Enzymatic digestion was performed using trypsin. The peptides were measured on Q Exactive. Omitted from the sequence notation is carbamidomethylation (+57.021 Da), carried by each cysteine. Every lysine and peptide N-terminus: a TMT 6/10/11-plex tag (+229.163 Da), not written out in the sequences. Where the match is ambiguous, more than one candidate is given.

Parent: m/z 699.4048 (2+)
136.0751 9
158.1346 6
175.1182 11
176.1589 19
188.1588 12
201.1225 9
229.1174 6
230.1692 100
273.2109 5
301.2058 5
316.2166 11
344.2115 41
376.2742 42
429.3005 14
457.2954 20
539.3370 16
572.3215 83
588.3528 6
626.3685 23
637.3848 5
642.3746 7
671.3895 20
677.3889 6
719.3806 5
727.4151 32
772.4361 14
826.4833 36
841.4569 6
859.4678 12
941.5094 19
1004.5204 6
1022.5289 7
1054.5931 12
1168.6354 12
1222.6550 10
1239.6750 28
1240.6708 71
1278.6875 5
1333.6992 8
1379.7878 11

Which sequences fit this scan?
1. NLDVTSYK [0.99]

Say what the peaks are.
136.0751: imm Y, 201.1225: internal VT, 229.1174: internal LD, 230.1692: tag ion, 316.2166: a1, 344.2115: b1, 376.2742: y1, 429.3005: a2, 457.2954: b2, 539.3370: y2, 572.3215: b3, 626.3685: y3, 671.3895: b4, 727.4151: y4, 772.4361: b5, 826.4833: y5, 841.4569: b6-H2O, 859.4678: b6, 941.5094: y6, 1004.5204: b7-H2O, 1022.5289: b7, 1054.5931: y7

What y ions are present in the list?
y1, y2, y3, y4, y5, y6 and y7.

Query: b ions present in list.
b1, b2, b3, b4, b5, b6 and b7.